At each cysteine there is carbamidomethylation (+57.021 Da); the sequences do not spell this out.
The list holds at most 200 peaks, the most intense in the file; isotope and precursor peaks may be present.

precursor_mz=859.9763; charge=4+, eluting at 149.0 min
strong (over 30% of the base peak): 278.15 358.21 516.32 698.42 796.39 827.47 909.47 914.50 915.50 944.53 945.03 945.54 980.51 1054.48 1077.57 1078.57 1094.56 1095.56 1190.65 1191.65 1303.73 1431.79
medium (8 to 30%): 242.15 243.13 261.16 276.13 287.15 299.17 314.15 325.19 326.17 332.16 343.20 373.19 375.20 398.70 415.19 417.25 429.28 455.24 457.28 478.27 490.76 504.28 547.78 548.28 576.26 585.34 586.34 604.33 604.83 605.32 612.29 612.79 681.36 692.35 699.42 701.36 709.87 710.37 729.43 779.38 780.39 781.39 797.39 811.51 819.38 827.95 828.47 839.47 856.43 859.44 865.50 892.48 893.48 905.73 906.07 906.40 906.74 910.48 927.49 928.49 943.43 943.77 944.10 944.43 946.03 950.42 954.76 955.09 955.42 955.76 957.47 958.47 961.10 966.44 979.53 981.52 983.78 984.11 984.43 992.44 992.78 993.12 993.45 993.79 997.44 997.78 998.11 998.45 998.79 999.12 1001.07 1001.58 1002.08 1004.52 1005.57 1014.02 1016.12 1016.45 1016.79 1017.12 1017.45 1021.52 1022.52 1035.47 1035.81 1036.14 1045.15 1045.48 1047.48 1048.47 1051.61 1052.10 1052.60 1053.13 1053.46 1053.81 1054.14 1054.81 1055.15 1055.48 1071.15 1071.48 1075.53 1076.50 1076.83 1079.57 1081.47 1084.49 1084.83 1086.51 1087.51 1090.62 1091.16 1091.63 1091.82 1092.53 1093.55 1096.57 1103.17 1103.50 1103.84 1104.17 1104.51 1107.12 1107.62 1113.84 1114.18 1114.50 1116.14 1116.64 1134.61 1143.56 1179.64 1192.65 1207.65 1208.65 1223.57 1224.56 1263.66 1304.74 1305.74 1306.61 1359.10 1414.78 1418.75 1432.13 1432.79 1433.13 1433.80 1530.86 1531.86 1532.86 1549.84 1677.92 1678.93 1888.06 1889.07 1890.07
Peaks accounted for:
ion	m/z
y4	516.32
y7	827.47
y8	914.50
y9	1077.57
y10	1190.65
y11	1303.73
y12	1431.79
y13	1530.86
y14	1677.92
y14++	839.47
y16	1888.06
y16++	944.53
y17++	1001.07
y18++	1051.61
b3	326.17
b7	796.39
b7++	398.70
b8	909.47
b8++	455.24
b9	980.51
b9++	490.76
b10	1094.56
b10++	547.78
b11	1207.65
b11++	604.33
b14	1549.84
y19-NH3++	1107.12
b13-H2O++	709.87
a11	1179.64
internal LQ	242.15
internal EI	243.13
internal LF	261.16
internal IAN	299.17
internal PIN	325.19
internal LQT	343.20
internal PLF	358.21
internal FVQ	375.20
internal PLFV	457.28
internal PLFVQ	585.34
internal PINRAE	681.36
internal PLFVQL	698.42
b10++ M+1	548.28
internal PLFVQ M+1	586.34
b11++ M+1	604.83
b11++ M+2	605.32
internal PLFVQL M+1	699.42
b13-H2O++ M+1	710.37
b7 M+1	797.39
y7 M+1	828.47
b8 M+1	910.48
y8 M+1	915.50
y16++ M+1	945.03
y16++ M+2	945.54
y16++ M+3	946.03
b9 M+1	981.52
y17++ M+1	1001.58
y17++ M+2	1002.08
y18++ M+1	1052.10
y18++ M+2	1052.60
y9 M+1	1078.57
y9 M+2	1079.57
b10 M+1	1095.56
y19-NH3++ M+1	1107.62
y10 M+1	1191.65
y10 M+2	1192.65
b11 M+1	1208.65
y11 M+1	1304.74
y11 M+2	1305.74
y12 M+1	1432.79
y12 M+2	1433.80
y13 M+1	1531.86
y13 M+2	1532.86
y14 M+1	1678.93
y16 M+1	1889.07
y16 M+2	1890.07
Possible sequences:
1. DPINRAEIANLQTIPLFVQLLYSPVDNVKR, 99%
Mods: none | Theoretical neutral mass: 3435.8878 Da | Matched intensity: 54% | Bond coverage: 18 of 29 | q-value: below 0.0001 | Protein: Junction plakoglobin a (JUP, A0A671TTF4)
Looks chimeric with: TIFTGHTAVVEDVSWHLLHESLFGSVADDQK (4+), giving y5 576.26, y8 819.38, b9 928.49, y9 966.44

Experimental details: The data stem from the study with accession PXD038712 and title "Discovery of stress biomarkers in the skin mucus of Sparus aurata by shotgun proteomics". The sample analysed here came from Sparus aurata. Recorded for this sample: material: skin mucus; treatment: hypoxia. The proteins had been digested by trypsin. Note that the instrument was Q Exactive.